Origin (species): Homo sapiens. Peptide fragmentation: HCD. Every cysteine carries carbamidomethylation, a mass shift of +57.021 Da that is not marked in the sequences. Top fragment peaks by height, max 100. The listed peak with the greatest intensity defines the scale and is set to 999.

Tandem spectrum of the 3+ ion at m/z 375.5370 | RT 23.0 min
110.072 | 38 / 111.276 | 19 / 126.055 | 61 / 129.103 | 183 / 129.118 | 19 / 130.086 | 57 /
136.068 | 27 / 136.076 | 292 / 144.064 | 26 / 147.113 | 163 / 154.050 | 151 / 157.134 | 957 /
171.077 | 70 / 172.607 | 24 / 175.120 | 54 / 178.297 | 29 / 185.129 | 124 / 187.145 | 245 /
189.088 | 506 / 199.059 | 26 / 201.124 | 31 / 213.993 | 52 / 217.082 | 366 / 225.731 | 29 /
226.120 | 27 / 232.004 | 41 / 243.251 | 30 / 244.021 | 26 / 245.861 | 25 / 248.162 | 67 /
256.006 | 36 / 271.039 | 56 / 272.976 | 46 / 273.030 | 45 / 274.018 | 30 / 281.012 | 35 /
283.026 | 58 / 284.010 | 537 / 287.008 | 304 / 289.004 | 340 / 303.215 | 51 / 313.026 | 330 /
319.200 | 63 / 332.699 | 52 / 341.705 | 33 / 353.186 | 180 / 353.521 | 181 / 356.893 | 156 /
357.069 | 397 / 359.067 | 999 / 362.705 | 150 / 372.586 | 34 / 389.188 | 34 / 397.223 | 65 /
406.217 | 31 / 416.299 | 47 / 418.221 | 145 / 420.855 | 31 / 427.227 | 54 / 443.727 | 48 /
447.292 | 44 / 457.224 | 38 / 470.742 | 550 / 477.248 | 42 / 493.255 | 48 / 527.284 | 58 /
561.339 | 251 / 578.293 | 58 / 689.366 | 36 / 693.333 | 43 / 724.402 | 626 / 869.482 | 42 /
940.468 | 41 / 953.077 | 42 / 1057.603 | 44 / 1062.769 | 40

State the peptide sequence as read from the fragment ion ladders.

From precursor m/z 375.5370 and charge 3+, the neutral mass comes to 1123.589 Da.

y series, C-terminal residue first, counted from water plus a proton (19.018):
y1 147.113: +128.095 = K
y2 248.162: +101.049 = T
y3 319.200: +71.038 = A
y4 447.292: +128.092 = K
y5 561.339: +114.047 = N
y6 724.402: +163.063 = Y
The whole peptide (MH+) lies 400.19 above the last y ion, matching residues not identified by this step

Together the steps give <gap 400.19>YNKATK, with each open stretch written as its mass.

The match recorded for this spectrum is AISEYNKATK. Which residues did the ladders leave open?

- AISE: calculated 400.196, observed 400.19
Whole peptide: calculated 1123.587 Da, measured 1123.589.

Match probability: 99%
Peaks accounted for: 129.103 [y1-H2O]; 130.086 [y1-NH3]; 136.076 [imm(Y)]; 147.113 [y1]; 157.134 [a2]; 185.129 [b2]; 248.162 [y2]; 319.200 [y3]; 362.705 [y6++]; 418.221 [y7-H2O++]; 427.227 [y7++]; 447.292 [y4]; 470.742 [y8++]; 477.248 [internal YNKA]; 527.284 [y9++]; 561.339 [y5]; 724.402 [y6]